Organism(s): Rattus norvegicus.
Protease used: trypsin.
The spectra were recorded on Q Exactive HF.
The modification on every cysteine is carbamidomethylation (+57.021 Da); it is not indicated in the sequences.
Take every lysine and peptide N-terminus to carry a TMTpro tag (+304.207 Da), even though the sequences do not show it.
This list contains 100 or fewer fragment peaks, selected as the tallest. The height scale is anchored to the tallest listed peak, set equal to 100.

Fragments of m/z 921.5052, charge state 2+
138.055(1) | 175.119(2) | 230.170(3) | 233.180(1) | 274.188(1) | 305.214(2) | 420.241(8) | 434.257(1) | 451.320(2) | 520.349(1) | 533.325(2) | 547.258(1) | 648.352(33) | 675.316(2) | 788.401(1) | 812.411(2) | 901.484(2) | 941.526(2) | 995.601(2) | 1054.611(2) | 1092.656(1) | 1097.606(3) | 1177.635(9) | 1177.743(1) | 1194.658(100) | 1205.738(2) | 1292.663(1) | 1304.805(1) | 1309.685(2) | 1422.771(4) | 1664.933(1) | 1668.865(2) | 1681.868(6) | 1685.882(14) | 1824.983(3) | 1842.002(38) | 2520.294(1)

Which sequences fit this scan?
DIDPPVLIQGNSNR
Probability correct: 99%

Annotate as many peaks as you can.
y1 175.119 | y5 547.258 | y6 675.316 | y7 788.401 | y8 901.484 | y10 1097.606 | y11 1194.658 | y12 1309.685 | y13 1422.771 | b1 420.241 | b2 533.325 | b3 648.352 | b6 941.526 | b7 1054.611 | y11-NH3 1177.635 | y12-NH3 1292.663 | prec 1842.002 | int. PPVLI 520.349 | tag ion 305.214

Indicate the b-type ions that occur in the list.
b1, b2, b3, b6 and b7.

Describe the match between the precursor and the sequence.
We calculate m/z 921.5057, so the error is -0.5 ppm.

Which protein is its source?
Protein MON2 homolog (Mon2, D3ZCG3), residues 189 to 202; the same sequence is also encoded elsewhere (other genes: 1).

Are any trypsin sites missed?
None.